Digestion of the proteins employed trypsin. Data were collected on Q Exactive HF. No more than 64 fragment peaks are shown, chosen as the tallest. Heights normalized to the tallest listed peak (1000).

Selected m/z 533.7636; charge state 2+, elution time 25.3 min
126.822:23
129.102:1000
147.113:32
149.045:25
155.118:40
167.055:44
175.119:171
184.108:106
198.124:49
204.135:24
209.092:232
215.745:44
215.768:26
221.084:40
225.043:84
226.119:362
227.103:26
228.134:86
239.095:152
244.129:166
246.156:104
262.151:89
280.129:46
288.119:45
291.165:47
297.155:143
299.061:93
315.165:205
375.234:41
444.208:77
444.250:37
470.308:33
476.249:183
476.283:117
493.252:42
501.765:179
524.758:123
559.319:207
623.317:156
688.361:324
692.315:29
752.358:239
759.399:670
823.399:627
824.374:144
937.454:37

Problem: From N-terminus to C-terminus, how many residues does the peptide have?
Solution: Number of residues: 9.

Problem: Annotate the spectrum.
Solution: y1 +R 175.12; y2 +S 262.15; y3 +L 375.23; y4 +T 476.28; y5 +M(ox) 623.32; y6 +E 752.36; y7 +A 823.40; y8^2 +K 476.25; b2 +N(deam)K 244.13; b3 +A 315.17; b4 +E 444.21; y5-CH4SO 559.32; y6-CH4SO 688.36; y7-CH4SO 759.40; y8-CH4SO^2 444.25; b2-H2O 226.12; b2-NH3 227.10; b3-H2O 297.16; p-CH4SO^2 501.77; p-H2O^2 524.76

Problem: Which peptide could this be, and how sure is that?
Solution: N(deam)KAEM(ox)TLSR
Reliability: 99%